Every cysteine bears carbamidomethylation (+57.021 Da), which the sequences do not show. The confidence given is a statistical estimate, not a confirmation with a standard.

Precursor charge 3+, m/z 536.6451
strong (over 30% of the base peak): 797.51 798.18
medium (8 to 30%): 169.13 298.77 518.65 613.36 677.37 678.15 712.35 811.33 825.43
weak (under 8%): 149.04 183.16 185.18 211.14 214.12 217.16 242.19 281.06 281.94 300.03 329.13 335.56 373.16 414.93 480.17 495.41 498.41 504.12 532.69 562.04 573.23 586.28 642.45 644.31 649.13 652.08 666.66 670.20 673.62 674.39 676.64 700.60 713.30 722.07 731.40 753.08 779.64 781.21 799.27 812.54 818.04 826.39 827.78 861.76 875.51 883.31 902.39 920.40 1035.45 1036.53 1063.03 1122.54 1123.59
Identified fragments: {"613.36": "y5", "712.35": "y6 +V", "825.43": "y7 +L", "1035.45": "y9 +PI", "518.65": "y9²⁺", "1122.54": "y10 +S", "373.16": "b3 +LMQ", "573.23": "b5 +LS", "670.20": "b6 +P", "731.40": "b13²⁺", "217.16": "a2", "826.39": "y7 isotope", "1036.53": "y9 isotope"}
Assignment: LMQLSPILVDLHTK - high
PTMs: none | Calculated mass: 1606.9116 Da | Backbone bonds with an ion: 8 of 13 | Protein match: POTRA domain protein, FtsQ-type (HMPREF0389_00309, D6GRV3) | Location: 256-269 | Organism: Filifactor alocis | Precursor neutral mass: 1606.913 Da | Order not shown by the fragments: L1-Q3, D10-T13

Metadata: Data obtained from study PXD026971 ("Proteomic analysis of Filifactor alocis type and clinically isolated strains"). The material is from Filifactor alocis. Plate-grown cells (FAA, anaerobic, 3 days) suspended in PBS, digested with PreOmics iST kit; nano-LC C18 (EASY-Spray) 110 min gradient, Orbitrap Fusion DDA, HCD ion trap MS/MS; pooled reference sample for Progenesis label-free quantification. Sample conditions: material: cells; medium: fastidious anaerobe agar; time: 3 days; extract: tryptic digest (PreOmics iST). The proteins underwent trypsin digestion. MS/MS on Orbitrap Fusion, fragmentation by HCD. Expect fragment mass errors of up to 0.5 m/z.